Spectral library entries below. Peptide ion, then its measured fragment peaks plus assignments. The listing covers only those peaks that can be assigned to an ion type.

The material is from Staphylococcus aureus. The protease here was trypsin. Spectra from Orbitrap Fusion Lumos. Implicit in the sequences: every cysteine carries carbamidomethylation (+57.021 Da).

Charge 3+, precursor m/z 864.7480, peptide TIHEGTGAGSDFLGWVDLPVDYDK
<pre>
110.071 <3> = imm(H)
120.080 <20> = imm(F)
129.102 <4> = y(1)-H2O
130.085 <2> = y(1)-NH3
136.075 <3> = imm(Y)
143.118 <2> = int LG-CO
147.113 <3> = y(1)
159.091 <34> = imm(W)
171.113 <2> = int LG
187.143 <2> = a(2)
197.128 <4> = b(2)-H2O
216.113 <5> = int GW-CO
244.108 <8> = int GW
262.140 <5> = y(2)
267.108 <4> = int HE
312.155 <16> = int PVD
352.199 <6> = b(3)
425.202 <9> = y(3)
447.214 <5> = b(10)-H2O^2
481.239 <5> = b(4)
504.724 <4> = b(11)-H2O^2
513.729 <6> = b(11)^2
522.225 <4> = y(4)-H2O
540.231 <13> = y(4)
590.246 <17> = int PVDYD
639.317 <8> = b(6)
696.325 <4> = b(7)
736.352 <100> = y(6)
767.370 <9> = b(8)
849.432 <36> = y(7)
964.462 <71> = y(8)
1026.452 <52> = b(11)
1063.532 <48> = y(9)
1173.517 <45> = b(12)
1306.632 <46> = y(11)
1343.617 <26> = b(14)
</pre>
Confidence: very strong